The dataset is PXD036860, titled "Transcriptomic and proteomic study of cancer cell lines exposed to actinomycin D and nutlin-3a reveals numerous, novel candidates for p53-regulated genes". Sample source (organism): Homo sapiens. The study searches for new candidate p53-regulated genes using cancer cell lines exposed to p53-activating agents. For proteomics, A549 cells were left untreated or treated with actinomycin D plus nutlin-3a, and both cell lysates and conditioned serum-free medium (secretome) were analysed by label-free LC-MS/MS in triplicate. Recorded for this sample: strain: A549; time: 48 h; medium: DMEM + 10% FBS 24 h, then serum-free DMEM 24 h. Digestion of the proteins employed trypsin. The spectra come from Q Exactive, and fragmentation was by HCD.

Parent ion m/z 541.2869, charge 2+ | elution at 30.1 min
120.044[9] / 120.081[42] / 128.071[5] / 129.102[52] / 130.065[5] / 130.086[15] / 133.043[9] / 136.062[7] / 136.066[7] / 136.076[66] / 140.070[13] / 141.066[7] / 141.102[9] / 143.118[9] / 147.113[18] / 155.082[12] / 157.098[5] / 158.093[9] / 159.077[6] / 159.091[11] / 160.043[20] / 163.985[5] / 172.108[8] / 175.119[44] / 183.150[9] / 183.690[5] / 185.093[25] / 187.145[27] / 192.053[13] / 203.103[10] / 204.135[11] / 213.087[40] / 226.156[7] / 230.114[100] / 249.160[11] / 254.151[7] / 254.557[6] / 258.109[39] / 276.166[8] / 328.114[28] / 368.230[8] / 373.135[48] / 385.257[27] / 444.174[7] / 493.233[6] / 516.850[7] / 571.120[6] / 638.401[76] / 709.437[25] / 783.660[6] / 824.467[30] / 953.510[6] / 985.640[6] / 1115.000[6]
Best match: [Carbamidomethyl]-AEDAPGVPLR [fairly high]
Mods: carbamidomethylation on the N-terminus; Monoisotopic mass: 1080.5564 Da; Mass error: +2.7 ppm; Intensity explained: 49%; Bond coverage: 6 of 9; Taxon: Homo sapiens
Annotated peaks:
120.044[9] "?" / 120.081[42] "?" / 128.071[5] "?" / 129.102[52] "int GV-CO" / 130.065[5] "?" / 130.086[15] "?" / 133.043[9] "?" / 136.062[7] "?" / 136.066[7] "?" / 136.076[66] "?" / 140.070[13] "?" / 141.066[7] "?" / 141.102[9] "?" / 143.118[9] "?" / 147.113[18] "?" / 155.082[12] "int PG" / 157.098[5] "int GV" / 158.093[9] "y1-NH3" / 159.077[6] "?" / 159.091[11] "?" / 160.043[20] "?" / 163.985[5] "?" / 172.108[8] "?" / 175.119[44] "y1" / 183.150[9] "?" / 183.690[5] "?" / 185.093[25] "?" / 187.145[27] "?" / 192.053[13] "?" / 203.103[10] "?" / 204.135[11] "?" / 213.087[40] "?" / 226.156[7] "?" / 230.114[100] "a2" / 249.160[11] "?" / 254.151[7] "int PGV" / 254.557[6] "?" / 258.109[39] "b2" / 276.166[8] "?" / 328.114[28] "?" / 368.230[8] "y3-NH3" / 373.135[48] "b3" / 385.257[27] "y3" / 444.174[7] "b4" / 493.233[6] "?" / 516.850[7] "?" / 571.120[6] "?" / 638.401[76] "y6" / 709.437[25] "y7" / 783.660[6] "?" / 824.467[30] "y8" / 953.510[6] "y9" / 985.640[6] "?" / 1115.000[6] "?"